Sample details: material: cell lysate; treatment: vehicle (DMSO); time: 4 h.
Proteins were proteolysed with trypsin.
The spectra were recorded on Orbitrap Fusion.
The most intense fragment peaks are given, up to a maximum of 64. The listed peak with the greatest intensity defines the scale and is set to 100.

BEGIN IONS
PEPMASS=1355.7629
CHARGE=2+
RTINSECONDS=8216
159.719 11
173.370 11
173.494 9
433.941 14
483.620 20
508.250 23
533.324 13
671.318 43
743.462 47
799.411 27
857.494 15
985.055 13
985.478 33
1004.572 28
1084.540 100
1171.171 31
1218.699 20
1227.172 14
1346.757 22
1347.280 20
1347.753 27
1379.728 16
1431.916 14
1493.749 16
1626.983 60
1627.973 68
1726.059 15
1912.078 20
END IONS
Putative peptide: GVVDHYKGEVPVVITIFNPLTTAIK
Confidence in the match: high, 90%
Theoretical neutral mass: 2709.5105 Da
Precursor mass error: +0.3 ppm
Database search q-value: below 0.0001
Measured neutral mass: 2709.511 Da
Stretches of unproven order: G1-H5, G8-E9, P11-V13, T15-I16, P19-L20, T21-K25
Assignments: 1084.540 is b10+, 1627.973 is y15+ isotope, 1626.983 is y15+, 743.462 is y7+, 671.318 is b6+, 985.478 is b9+, 1004.572 is y9+, 799.411 is b7+, 508.250 is b5+, 1346.757 is p-H2O++, 1218.699 is y11+, 1912.078 is y18+, 1379.728 is b13+, 857.494 is y8+, 1726.059 is y16+, 533.324 is y5+